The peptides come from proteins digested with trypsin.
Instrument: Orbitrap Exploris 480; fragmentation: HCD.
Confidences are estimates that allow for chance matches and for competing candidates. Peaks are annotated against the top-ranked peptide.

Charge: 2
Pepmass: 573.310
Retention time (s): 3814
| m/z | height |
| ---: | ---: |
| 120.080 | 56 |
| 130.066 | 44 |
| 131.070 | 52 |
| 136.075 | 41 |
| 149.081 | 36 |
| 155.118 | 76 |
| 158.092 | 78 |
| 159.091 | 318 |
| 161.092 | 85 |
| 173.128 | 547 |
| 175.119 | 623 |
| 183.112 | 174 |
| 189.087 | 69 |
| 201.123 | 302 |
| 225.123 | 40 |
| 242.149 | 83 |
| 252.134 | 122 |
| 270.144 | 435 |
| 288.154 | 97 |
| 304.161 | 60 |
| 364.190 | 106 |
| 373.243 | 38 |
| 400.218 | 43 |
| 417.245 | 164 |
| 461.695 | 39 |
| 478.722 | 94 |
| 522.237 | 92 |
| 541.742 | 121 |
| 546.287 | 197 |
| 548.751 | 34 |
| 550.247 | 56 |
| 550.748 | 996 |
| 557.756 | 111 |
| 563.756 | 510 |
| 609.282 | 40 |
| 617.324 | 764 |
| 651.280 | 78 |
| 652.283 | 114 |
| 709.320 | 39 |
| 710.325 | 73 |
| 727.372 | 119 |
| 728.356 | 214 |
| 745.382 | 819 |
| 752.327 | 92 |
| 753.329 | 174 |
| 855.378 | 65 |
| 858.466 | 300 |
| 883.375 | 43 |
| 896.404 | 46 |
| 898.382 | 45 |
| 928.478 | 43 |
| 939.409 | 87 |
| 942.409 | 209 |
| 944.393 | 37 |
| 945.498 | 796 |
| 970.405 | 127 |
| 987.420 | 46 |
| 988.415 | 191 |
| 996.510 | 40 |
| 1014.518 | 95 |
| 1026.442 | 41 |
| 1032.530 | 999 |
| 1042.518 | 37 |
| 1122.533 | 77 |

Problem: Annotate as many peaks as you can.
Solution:
| m/z | ion |
|---|---|
| 158.092 | y1-NH3 |
| 173.128 | a2 |
| 175.119 | y1 |
| 183.112 | b2-H2O |
| 201.123 | b2 |
| 242.149 | internal LQ |
| 270.144 | b3-H2O |
| 288.154 | b3 |
| 304.161 | y2 |
| 364.190 | y6-H2O 2+ |
| 400.218 | y3-NH3 |
| 417.245 | y3 |
| 546.287 | y4 |
| 617.324 | y5 |
| 727.372 | y6-H2O |
| 728.356 | y6-NH3 |
| 745.382 | y6 |
| 858.466 | y7 |
| 928.478 | y8-NH3 |
| 945.498 | y8 |
| 1014.518 | y9-H2O |
| 1032.530 | y9 |

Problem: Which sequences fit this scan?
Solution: ISSLQAELER - 0.99